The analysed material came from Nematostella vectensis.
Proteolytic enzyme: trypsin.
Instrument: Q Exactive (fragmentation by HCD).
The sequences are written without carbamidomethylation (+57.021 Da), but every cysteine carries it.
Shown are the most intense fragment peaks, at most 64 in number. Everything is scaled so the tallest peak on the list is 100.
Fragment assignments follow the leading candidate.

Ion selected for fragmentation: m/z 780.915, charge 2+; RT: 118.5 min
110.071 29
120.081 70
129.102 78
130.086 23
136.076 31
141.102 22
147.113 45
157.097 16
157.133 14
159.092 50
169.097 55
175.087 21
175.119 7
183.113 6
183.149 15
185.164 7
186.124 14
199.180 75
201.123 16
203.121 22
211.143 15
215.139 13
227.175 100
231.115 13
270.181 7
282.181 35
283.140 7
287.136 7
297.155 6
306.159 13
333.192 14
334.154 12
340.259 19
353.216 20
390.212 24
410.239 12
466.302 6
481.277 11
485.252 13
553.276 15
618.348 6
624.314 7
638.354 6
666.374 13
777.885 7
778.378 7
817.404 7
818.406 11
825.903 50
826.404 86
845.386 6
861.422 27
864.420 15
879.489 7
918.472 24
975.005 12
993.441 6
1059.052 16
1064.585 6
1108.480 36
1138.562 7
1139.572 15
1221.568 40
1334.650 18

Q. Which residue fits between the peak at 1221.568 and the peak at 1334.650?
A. Gap: 113.082 | Match: leucine or isoleucine (L/I) | Residue mass: 113.084

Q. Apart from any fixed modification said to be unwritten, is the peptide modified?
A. None.

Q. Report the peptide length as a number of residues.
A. Length: 13 residues.

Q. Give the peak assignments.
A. y1 147.11 | y5 618.35 | y7 864.42 | y9 1108.48 | y10 1221.57 | y11 1334.65 | b2 227.18 | b3 340.26 | y1-H2O 129.10 | y1-NH3 130.09 | a2 199.18

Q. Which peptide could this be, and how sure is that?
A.
1) ILILDEMDQLETK (prob. 99%)

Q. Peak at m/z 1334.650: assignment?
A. The peak at m/z 1334.650 comes from y11, that is, the last 11 residues (ILDEMDQLETK), charge 1+.

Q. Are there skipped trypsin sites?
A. None present.

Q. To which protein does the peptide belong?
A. Cell division control protein 6 homolog (NEMVEDRAFT_v1g80906, A7RGA8), residues 124 to 136.